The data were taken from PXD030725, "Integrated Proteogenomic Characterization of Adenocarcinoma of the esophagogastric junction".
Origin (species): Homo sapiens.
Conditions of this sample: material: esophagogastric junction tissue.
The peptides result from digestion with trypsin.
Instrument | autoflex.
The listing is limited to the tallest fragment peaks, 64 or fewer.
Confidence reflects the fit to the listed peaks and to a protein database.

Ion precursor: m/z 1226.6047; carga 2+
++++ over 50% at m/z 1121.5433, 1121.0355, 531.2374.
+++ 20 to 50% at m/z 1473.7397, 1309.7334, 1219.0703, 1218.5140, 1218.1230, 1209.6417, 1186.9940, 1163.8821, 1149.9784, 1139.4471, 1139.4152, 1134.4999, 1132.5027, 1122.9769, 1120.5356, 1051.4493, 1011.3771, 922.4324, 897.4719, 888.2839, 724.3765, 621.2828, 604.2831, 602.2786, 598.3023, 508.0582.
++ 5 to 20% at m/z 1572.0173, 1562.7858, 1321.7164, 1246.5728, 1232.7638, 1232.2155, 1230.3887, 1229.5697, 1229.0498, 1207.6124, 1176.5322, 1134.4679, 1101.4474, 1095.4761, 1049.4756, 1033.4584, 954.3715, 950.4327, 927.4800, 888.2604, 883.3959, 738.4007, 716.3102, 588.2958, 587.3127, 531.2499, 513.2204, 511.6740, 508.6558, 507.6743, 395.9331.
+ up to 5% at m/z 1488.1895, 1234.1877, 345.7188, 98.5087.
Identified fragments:
y5-H2O	513.2204
y5	531.2374
y6	602.2786
b7	724.3765
y10	1033.4584
y21(2+)	1120.5356
y21(2+) iso1	1121.0355
y21(2+) iso2	1121.5433
y11	1132.5027
b11	1207.6124
precursor-NH3(2+)	1218.1230
First choice: VIPDDLAQQNLIVSNTEAPGDDK [very likely, 90%]
Modifications: none; Share of listed intensity explained: 29%; Bonds covered: 7 of 22; Precursor neutral mass: 2451.195 Da